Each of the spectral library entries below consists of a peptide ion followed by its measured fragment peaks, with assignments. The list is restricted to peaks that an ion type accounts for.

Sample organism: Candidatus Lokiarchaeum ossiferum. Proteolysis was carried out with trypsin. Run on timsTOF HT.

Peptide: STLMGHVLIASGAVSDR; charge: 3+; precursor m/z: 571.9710
287.132 (I=19) "internal ASGA"
346.172 (I=18) "y7++"
377.172 (I=17) "y3"
439.210 (I=11) "internal LMGH"
476.246 (I=18) "y4"
512.295 (I=19) "b10++"
547.284 (I=38) "y5"
566.299 (I=23) "parent-NH3+++"
584.306 (I=17) "b12++"
604.302 (I=39) "y6"
673.335 (I=19) "y7-H2O"
691.335 (I=95) "y7"
698.365 (I=15) "y14-NH3++"
754.907 (I=18) "y15-NH3++"
762.372 (I=39) "y8"
763.415 (I=25) "y15++"
839.443 (I=100) "b8"
875.459 (I=30) "y9"
1023.561 (I=19) "b10"
Assignment confidence: 99%